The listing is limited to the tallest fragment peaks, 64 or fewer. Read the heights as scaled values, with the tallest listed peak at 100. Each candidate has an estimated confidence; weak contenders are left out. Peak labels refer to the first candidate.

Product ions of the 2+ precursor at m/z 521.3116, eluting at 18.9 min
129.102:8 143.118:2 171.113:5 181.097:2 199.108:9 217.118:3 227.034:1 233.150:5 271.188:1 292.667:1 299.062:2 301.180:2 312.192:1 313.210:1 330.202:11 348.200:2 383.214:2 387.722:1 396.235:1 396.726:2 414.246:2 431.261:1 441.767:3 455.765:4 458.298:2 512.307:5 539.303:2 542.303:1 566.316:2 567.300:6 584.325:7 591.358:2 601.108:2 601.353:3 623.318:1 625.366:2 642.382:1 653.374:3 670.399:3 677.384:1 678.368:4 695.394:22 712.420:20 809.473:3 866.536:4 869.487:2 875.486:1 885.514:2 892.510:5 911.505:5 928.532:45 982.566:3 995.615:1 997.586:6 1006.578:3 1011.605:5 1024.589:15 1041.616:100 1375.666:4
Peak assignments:
* 233.15 = y2 +TL
* 330.20 = y3 +P
* 458.30 = y4 +K
* 642.38 = y6 +PS
* 885.51 = y8 +RS
* 313.21 = b2 +RR
* 584.33 = b5 +SPS
* 292.67 = b5^2
* 712.42 = b6 +K
* 809.47 = b7 +P
* 455.77 = b8^2 +T
* 312.19 = y3-18
* 383.21 = b3-17
* 566.32 = b5-18
* 567.30 = b5-17
* 695.39 = b6-17
* 348.20 = b6-17^2
* 396.24 = b7-18^2
* 396.73 = b7-17^2
* 892.51 = b8-18
* 512.31 = precursor-18^2
* 1041.62 = precursor
Candidates:
- RRSPSKPTL	almost certain
PTMs: none
Formula: C44H80N16O13
Theoretical neutral mass: 1040.6091 Da
Error: -0.4 ppm
Protein match: Centrosomal protein of 57 kDa (CEP57, Q86XR8)
Location: 51-59
Organism: Homo sapiens
Neutral mass: 1040.609 Da
Order not fixed by the main ion series: P4-S5

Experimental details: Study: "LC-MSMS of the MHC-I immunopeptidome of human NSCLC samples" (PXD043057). This sample is of Homo sapiens origin. Data were acquired on peptides that had not been treated with a protease. What were the spectra measured on? orbitrap.